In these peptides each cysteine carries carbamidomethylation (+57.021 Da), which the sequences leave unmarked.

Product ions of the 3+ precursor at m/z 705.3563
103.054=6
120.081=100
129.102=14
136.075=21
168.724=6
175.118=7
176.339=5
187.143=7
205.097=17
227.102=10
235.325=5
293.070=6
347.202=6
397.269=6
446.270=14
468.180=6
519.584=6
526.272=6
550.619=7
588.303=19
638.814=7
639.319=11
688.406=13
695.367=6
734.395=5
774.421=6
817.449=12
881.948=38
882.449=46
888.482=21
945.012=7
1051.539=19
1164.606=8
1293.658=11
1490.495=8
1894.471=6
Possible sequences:
1. FGFPEGSVELYAEK(+114.04)VATR (confidence 0.99)
Chemical formula: C96H144N24O30
Calculated mass: 2113.0480 Da
Mass error: -0.4 ppm
Matched intensity: 70%
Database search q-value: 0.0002
Source protein: Small ribosomal subunit protein uS3 (RPS3, P23396)
Taxon: Homo sapiens
Precursor neutral mass: 2113.047 Da
Order not fixed by the main ion series: F1-G2, P4-L10, A16-T17
Peak assignments:
immonium F: 120.081
y15 2+ 13C: 882.449
y15 2+: 881.948
y7: 888.482
immonium Y: 136.075
y15 3+: 588.303
y8: 1051.539
b2: 205.097
y4: 446.270
y5: 688.406
y6: 817.449
int. PE: 227.102
y1: 175.118
y3: 347.202
y8 2+: 526.272

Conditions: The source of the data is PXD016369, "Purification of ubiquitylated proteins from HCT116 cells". The sample originates from Homo sapiens. Recorded for this sample: strain: HCT116; material: cells; health: colon carcinoma; treatment: untreated; dose: 0 M; time: 0 min; extract: di-Gly peptide enrichment of TUBE-captured ubiquitylated proteins. Proteins were cut into peptides with trypsin. Instrument: Q Exactive.